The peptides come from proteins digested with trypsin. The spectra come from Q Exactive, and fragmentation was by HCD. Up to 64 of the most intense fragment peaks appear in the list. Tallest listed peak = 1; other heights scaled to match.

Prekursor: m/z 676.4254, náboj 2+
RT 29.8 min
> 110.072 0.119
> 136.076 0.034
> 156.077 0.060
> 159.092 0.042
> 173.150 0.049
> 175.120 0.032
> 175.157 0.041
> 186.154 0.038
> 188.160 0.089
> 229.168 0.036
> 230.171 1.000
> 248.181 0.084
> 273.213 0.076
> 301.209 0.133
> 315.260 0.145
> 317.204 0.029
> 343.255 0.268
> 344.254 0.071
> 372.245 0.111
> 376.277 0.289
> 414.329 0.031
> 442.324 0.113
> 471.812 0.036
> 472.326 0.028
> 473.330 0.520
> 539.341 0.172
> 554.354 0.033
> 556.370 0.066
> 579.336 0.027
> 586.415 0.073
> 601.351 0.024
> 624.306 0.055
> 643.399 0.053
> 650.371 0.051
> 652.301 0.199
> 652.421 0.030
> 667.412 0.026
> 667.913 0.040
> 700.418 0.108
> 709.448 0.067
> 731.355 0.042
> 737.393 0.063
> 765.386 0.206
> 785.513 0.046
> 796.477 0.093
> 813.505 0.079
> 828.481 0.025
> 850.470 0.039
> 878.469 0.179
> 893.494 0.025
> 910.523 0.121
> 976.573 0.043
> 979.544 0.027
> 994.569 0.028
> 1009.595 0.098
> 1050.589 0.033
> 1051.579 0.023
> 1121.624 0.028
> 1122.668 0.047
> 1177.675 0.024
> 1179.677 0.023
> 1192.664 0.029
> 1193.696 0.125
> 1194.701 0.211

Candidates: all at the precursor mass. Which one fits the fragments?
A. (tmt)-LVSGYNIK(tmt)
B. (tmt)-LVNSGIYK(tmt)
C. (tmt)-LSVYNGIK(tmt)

It is B, (tmt)-LVNSGIYK(tmt). b and y ions that find a matching peak: 6 for A, 14 for B and 4 for C.

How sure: 99%
Explained peaks: immonium Y 136.076, whole tag 230.171, a1 315.260, b1 343.255, y1 376.277, a2 414.329, b2 442.324, y2 539.341, b3 556.370, b4 643.399, y3 652.421, parent-H2O^2 667.412, parent-NH3^2 667.913, b5 700.418, y4 709.448, a6 785.513, y5 796.477, b6 813.505, y6-NH3 893.494, y6 910.523, b7 976.573, y7 1009.595